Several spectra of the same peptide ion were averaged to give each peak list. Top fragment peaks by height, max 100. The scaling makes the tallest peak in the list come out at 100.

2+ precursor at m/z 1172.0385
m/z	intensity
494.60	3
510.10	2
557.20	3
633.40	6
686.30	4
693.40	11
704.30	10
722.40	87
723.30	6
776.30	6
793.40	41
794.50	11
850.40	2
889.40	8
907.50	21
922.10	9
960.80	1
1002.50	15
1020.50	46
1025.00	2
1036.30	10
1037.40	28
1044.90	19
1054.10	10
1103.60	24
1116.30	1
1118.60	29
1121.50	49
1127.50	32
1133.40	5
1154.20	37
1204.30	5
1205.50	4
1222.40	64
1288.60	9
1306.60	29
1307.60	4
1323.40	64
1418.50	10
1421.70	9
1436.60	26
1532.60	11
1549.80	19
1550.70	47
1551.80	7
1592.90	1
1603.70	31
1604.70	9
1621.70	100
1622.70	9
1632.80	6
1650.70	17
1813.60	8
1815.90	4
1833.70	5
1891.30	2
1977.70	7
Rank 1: LM[Oxidation]APTYTLLTGQDEAPDGSEFA, probability 99%
Modified residues: oxidation on M2
Molecular formula: C102H155N23O38S
Bond coverage: 12 of 21
Species: Schizosaccharomyces pombe
Order taken from the database: L1-T5, G11-Q12, P16-D17, G18-S19, E20-A22
Ion assignments: {"y5": 510.10, "b6": 693.40, "y7-H2O": 704.30, "y7": 722.40, "y7 iso1": 723.30, "b7-H2O": 776.30, "y8": 793.40, "b8-H2O": 889.40, "b8": 907.50, "y9": 922.10, "b9-H2O": 1002.50, "b9": 1020.50, "y10": 1037.40, "b10-H2O": 1103.60, "b10": 1121.50, "y12-H2O": 1204.30, "y12": 1222.40, "b12-H2O": 1288.60, "b12": 1306.60, "b12 iso1": 1307.60, "y13": 1323.40, "y14-H2O": 1418.50, "b13": 1421.70, "y14": 1436.60, "y15-NH3 or b14-H2O": 1532.60, "y15": 1549.80, "b14": 1550.70, "b14 iso1": 1551.80, "b15-H2O": 1603.70, "b15": 1621.70, "b15 iso1": 1622.70, "y16-H2O": 1632.80, "y16": 1650.70, "y17": 1813.60, "b17-H2O": 1815.90, "b17": 1833.70, "b19": 1977.70}

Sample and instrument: The sample was taken from Schizosaccharomyces pombe. These are CID spectra. Fragments were measured at unit resolution, so match them within 0.5 m/z.